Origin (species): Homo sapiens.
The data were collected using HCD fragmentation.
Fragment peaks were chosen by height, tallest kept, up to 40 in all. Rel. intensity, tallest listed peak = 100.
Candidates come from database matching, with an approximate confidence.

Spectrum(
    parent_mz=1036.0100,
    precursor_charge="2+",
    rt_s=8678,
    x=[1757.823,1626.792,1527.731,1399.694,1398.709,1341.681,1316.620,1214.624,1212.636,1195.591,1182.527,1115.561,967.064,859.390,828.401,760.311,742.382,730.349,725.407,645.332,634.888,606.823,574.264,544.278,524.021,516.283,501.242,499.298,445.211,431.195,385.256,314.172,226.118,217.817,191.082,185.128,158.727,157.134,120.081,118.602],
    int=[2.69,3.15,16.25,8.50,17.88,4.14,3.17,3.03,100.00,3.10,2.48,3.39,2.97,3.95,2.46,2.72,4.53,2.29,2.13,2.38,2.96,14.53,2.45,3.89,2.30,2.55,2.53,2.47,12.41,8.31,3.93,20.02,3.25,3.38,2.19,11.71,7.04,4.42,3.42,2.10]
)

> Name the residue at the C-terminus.
Arginine, i.e. R.

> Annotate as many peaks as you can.
157.134 is a2, 185.128 is b2, 314.172 is b3, 385.256 is y3, 445.211 is b4, 499.298 is y4, 516.283 is a5, 544.278 is b5, 606.823 is y10++, 730.349 is b7, 742.382 is y6, 859.390 is b8, 1195.591 is y10-NH3, 1212.636 is y10, 1341.681 is y11, 1398.709 is y12, 1527.731 is y13, 1626.792 is y14, 1757.823 is y15

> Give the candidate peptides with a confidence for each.
AIEMVEGEPPYLNENPLR
Est. probability: 0.99
Other candidates: none close

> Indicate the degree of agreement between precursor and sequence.
m/z calculated: 1036.0119. Resulting error: -1.8 ppm.